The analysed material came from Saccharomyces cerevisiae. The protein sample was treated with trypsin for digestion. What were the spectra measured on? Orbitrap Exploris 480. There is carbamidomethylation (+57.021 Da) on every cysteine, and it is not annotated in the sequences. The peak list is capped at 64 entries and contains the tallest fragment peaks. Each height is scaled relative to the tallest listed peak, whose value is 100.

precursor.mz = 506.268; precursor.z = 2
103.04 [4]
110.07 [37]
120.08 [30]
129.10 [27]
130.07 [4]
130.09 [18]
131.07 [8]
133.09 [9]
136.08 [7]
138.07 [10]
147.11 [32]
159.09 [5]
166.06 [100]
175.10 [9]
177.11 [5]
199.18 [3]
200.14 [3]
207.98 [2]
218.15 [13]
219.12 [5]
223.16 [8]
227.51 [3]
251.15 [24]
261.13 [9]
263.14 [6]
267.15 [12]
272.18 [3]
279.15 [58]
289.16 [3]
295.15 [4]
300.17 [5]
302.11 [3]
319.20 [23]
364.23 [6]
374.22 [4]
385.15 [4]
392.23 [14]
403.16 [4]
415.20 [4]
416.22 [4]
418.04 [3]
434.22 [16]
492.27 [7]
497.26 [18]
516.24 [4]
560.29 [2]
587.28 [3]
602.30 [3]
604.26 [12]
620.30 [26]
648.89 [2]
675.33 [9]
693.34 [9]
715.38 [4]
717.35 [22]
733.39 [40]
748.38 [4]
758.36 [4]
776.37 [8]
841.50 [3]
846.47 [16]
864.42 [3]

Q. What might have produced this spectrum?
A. [Formyl]-HLIWDTAK
Assignment confidence: probable, 90%

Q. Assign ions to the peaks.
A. 110.07 = H immonium, 129.10 = y1-H2O, 130.09 = y1-NH3, 138.07 = a1, 147.11 = y1, 159.09 = W immonium, 166.06 = b1, 200.14 = y2-H2O, 218.15 = y2, 251.15 = a2, 261.13 = b2-H2O, 272.18 = internal IW-CO, 279.15 = b2, 300.17 = internal IW, 302.11 = internal WD, 319.20 = y3, 364.23 = a3, 374.22 = b3-H2O, 385.15 = internal WDT-H2O, 392.23 = b3, 403.16 = internal WDT, 415.20 = internal IWD, 416.22 = y4-H2O, 434.22 = y4, 497.26 = p-H2O^2+, 516.24 = internal IWDT, 560.29 = b4-H2O, 602.30 = y5-H2O, 620.30 = y5, 675.33 = b5-H2O, 693.34 = b5, 715.38 = y6-H2O, 733.39 = y6, 776.37 = b6-H2O, 846.47 = y7